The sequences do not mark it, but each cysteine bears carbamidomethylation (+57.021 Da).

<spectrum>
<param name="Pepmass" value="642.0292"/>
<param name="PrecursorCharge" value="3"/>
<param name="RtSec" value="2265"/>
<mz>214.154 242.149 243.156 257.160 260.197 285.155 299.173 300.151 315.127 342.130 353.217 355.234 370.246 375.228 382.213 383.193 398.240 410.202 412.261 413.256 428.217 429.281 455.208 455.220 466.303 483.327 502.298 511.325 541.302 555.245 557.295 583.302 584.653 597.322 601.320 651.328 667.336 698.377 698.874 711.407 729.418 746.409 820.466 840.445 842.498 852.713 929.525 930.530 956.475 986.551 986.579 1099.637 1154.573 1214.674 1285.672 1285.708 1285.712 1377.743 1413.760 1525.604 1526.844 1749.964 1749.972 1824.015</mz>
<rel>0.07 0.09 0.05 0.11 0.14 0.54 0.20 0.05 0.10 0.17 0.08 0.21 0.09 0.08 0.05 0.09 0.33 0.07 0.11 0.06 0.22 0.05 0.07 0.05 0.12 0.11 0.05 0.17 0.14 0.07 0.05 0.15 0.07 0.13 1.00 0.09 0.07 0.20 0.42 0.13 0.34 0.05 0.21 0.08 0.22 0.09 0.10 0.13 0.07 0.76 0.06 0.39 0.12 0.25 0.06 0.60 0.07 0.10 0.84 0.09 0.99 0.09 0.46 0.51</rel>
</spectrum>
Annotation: 260.197 -> y2, 375.228 -> y3, 601.320 -> y5, 729.418 -> y6, 842.498 -> y7, 929.525 -> y8, 986.551 -> y9, 1099.637 -> y10, 1214.674 -> y11, 1285.708 -> y12, 1413.760 -> y13, 1526.844 -> y14, 820.466 -> y15++, 285.155 -> b3, 398.240 -> b4, 511.325 -> b5, 583.302 -> y5-H2O, 711.407 -> y6-H2O, 698.377 -> y13-H2O++, 698.874 -> y13-NH3++, 1749.972 -> y16-H2O, 257.160 -> a3, 370.246 -> a4, 483.327 -> a5, 214.154 -> internal-QL-CO, 242.149 -> internal-QL, 299.173 -> internal-GQL, 315.127 -> internal-QAD, 342.130 -> internal-PED, 355.234 -> internal-QLI, 428.217 -> internal-IQAD
Interpretation: VGQLIQADIGSIKPEDLK, probability 99%
Formula: C85H146N22O28
Intensity explained: 76%
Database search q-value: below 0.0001
Source protein: Glucan 1,4-beta-glucosidase (CCNA_00839, A0A0H3C7X7)
Protein positions: 68-85
Protein's organism: Caulobacter vibrioides
Neutral mass: 1923.066 Da
Order not shown by the fragments: V1-Q3, P14-E15, L17-K18

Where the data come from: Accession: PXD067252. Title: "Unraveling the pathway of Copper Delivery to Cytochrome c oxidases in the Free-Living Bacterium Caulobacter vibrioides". Source species: Caulobacter vibrioides NA1000. Sample conditions: strain: NA1000; material: whole cells. Proteins were cut into peptides with trypsin. MS/MS acquired on timsTOF Pro.